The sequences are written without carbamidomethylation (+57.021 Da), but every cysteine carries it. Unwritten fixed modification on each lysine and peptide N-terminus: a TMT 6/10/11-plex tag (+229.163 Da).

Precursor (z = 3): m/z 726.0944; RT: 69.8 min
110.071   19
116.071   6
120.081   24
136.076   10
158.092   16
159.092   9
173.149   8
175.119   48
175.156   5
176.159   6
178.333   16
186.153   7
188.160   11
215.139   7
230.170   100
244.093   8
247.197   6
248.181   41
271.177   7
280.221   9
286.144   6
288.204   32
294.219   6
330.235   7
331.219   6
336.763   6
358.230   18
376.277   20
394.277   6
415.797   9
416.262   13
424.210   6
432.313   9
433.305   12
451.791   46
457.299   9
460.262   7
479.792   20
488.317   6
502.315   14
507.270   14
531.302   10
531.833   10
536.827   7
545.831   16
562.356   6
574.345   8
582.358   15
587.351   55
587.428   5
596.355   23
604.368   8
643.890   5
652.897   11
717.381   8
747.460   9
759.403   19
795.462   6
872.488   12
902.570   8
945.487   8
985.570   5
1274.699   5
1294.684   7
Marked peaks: 158.092 [y1-NH3] | 175.119 [y1] | 230.170 [tag ion] | 244.093 [int(GDA)] | 271.177 [y2-NH3] | 288.204 [y2] | 294.219 [b1++] | 394.277 [b3++] | 451.791 [b4++] | 502.315 [b5++] | 536.827 [b6-H2O++] | 545.831 [b6++] | 587.351 [y5] | 587.428 [b1] | 596.355 [b7++] | 643.890 [b8-H2O++] | 652.897 [b8++] | 759.403 [y7] | 795.462 [b11++] | 872.488 [y8] | 902.570 [b4] | 985.570 [y9] | 1274.699 [y12]
Match: KLSDTSTLIGDAVELR (firm)
Modified residues: only the fixed ones; Formula: C89[13C]8H168N22[15N]2O31; Calculated mass: 2175.2516 Da; Error: +4.5 ppm; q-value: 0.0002; Protein: Titin (TTN, Q8WZ42); Measured neutral mass: 2175.261 Da

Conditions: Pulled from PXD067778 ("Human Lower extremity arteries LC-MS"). Taxon: Homo sapiens. Experimental condition: material: lower extremity artery. Digest: trypsin. Acquired on TripleTOF 5600 with HCD.